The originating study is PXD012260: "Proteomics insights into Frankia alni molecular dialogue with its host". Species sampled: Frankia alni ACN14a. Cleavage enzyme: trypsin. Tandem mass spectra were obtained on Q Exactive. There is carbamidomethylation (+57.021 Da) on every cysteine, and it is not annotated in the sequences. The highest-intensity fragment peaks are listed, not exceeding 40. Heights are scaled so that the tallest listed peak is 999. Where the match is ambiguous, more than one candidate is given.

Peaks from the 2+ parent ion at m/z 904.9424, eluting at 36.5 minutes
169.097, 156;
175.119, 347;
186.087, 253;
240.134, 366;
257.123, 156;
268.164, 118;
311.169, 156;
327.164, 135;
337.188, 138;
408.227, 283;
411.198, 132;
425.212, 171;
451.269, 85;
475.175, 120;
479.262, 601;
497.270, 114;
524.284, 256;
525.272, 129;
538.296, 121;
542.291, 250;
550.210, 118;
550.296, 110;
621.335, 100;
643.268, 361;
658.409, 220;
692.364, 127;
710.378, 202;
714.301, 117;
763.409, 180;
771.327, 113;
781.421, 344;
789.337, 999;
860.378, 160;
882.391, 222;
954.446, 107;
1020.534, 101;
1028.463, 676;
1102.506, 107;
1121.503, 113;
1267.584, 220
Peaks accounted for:
| m/z | ion |
|---|---|
| 550.210 | y7 |
| 789.337 | y10 |
| 860.378 | y11 |
| 1028.463 | y13 |
| 1267.584 | y16 |
| 186.087 | b2 |
| 542.291 | b6 |
| 710.378 | b8 |
| 781.421 | b9 |
| 1020.534 | b12 |
| 771.327 | y10-H2O |
| 524.284 | b6-H2O |
| 525.272 | b6-NH3 |
| 621.335 | b7-H2O |
| 692.364 | b8-H2O |
| 763.409 | b9-H2O |
| 169.097 | int(AP) |
| 240.134 | int(AAP) |
| 311.169 | int(AAPA) |
| 327.164 | int(PAAS) |
| 337.188 | int(PAAP) |
| 408.227 | int(PAAPA) |
| 479.262 | int(PAAPAA) |
Call: GQLTAAPAAPAAPAASGSGDAG
Certainty: 90%
Molecular formula: C75H121N23O29
Bonds covered: 7 of 21
Protein's organism: Frankia alni
Neutral mass: 1807.870 Da
Residues whose order the peaks leave open: G1-Q2, L3-A6, P7-A8, P10-A11, P13-A15, S16-G22